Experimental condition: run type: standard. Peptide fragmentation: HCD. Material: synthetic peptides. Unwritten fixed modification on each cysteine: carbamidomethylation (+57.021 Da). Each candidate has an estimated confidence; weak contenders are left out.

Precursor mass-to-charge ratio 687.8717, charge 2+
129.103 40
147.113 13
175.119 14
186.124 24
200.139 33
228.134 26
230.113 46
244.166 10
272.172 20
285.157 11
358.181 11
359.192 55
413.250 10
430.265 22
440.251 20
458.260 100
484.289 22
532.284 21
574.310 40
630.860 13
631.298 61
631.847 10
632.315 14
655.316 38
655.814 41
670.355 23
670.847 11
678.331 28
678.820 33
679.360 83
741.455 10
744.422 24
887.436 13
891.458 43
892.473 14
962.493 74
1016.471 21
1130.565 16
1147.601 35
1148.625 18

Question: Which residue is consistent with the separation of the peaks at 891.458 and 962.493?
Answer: Gap: 71.035 | Match: alanine (A) | Residue mass: 71.037

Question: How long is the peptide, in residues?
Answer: It contains 13 residues.

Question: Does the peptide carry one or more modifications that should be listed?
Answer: The answer is no.

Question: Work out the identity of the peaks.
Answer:
147.113: y_1 +K
631.298: y_6
891.458: y_8 +FL
962.493: y_9 +A
1147.601: y_11 +GK
574.310: y_11^2
630.860: y_12^2 +L
228.134: b_2 +NL
285.157: b_3 +G
413.250: b_4 +K
484.289: b_5 +A
129.103: y_1-H2O
200.139: a_2
679.360: parent-NH3^2
186.124: GK internal

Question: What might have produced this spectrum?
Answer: NLGKAFLPSNGEK (confident, 99%)

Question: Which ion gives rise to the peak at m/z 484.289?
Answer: The m/z 484.289 peak is b_5, meaning the first 5 residues (NLGKA), charge 1+.